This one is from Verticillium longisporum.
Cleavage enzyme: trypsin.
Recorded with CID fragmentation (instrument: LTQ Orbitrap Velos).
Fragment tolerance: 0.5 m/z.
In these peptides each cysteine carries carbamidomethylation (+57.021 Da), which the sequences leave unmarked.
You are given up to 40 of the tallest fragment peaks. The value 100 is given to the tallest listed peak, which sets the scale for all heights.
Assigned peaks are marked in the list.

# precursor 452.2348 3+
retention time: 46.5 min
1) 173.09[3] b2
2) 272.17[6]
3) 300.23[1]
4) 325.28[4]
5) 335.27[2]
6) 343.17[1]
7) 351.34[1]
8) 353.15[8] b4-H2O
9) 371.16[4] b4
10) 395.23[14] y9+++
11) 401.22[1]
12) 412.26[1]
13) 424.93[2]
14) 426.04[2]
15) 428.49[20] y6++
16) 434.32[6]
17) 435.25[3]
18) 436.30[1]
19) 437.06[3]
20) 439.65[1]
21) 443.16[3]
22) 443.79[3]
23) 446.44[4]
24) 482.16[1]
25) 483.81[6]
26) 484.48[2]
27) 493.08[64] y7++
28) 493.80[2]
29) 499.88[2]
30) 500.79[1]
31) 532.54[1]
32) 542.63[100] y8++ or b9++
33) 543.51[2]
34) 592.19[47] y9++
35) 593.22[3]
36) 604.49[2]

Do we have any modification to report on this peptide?
No modifications to list.

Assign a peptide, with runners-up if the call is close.
GDVVEWHFLPR, firm

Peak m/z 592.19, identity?
m/z 592.19: y9++, the last 9 residues (VVEWHFLPR), charge 2+.

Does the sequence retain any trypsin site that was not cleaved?
Zero.

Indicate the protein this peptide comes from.
Extracellular serine-rich protein like (HYQ45_011180, A0A8I3AN48), residues 60 to 70; number of other genes with the same peptide: 3.